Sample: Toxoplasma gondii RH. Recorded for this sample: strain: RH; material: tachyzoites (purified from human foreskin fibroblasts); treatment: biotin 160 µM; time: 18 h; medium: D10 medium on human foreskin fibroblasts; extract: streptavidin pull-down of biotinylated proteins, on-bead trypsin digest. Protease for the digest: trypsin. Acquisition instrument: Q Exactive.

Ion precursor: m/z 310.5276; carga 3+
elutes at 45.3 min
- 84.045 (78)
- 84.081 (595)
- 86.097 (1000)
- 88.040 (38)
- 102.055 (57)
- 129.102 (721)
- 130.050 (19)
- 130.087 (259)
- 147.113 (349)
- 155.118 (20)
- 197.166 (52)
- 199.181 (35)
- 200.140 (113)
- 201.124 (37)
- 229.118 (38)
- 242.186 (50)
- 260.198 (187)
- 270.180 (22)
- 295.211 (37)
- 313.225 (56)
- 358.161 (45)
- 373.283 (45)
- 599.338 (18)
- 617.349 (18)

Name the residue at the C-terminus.
K, that is, lysine.

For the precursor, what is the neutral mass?
Multiplying (m/z − 1.00728) by 3 gives a neutral mass of 928.561 Da.

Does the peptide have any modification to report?
No, there is none to report.

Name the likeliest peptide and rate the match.
AKIEDLLK
Chance of being right: 99%

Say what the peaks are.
[(84.045, "imm. E-H2O"), (84.081, "imm. K-NH3"), (86.097, "imm. L/I"), (88.040, "imm. D"), (102.055, "imm. E"), (129.102, "y1-H2O"), (130.087, "y1-NH3"), (147.113, "y1"), (200.140, "b2"), (201.124, "int DL-CO"), (229.118, "int DL"), (242.186, "y2-H2O"), (260.198, "y2"), (295.211, "b3-H2O"), (313.225, "b3"), (358.161, "int IED"), (373.283, "y3"), (599.338, "y5-H2O"), (617.349, "y5")]